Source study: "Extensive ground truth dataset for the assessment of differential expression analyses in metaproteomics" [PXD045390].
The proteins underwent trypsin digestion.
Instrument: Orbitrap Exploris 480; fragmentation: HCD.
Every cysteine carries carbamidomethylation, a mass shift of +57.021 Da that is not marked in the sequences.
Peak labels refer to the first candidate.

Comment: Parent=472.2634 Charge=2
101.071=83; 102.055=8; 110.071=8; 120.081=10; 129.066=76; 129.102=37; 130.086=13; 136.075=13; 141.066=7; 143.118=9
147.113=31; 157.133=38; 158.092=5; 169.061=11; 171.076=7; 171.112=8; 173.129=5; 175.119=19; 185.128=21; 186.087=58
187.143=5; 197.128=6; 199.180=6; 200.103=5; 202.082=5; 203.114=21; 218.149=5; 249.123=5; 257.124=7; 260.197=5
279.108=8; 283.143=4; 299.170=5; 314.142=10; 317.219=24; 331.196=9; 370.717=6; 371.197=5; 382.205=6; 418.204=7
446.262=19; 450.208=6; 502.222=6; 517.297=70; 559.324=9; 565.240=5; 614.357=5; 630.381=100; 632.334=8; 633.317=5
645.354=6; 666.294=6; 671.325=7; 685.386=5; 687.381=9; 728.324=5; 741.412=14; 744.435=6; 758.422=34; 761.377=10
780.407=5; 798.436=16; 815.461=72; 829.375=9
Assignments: 147.113: y1 +K | 260.197: y2 +L | 317.219: y3 +G | 446.262: y4 +E | 517.297: y5 +A | 630.381: y6 +L | 815.461: y8 +GQ | 129.066: b2 +GA | 186.087: b3 +G | 314.142: b4 +Q | 129.102: y1-18 | 130.086: y1-17 | 741.412: y7-17 | 370.717: y7-18^2+ | 798.436: y8-17 | 101.071: a2 | 158.092: a3 | 143.118: int(GL-28) | 157.133: int(LA-28) | 171.112: int(GL) | 185.128: int(LA) | 257.124: int(AGQ) | 299.170: int(GQL) | 102.055: immonium E
Hits:
#1 GAGQLAEGLK (0.99)
Modifications: none
Chemical formula: C40H70N12O14
Mass error: -1.3 ppm
Matched intensity: 70%
Backbone bonds with an ion: 8 of 9
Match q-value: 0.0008
Observed mass: 942.512 Da
Order not shown by the fragments: G1-A2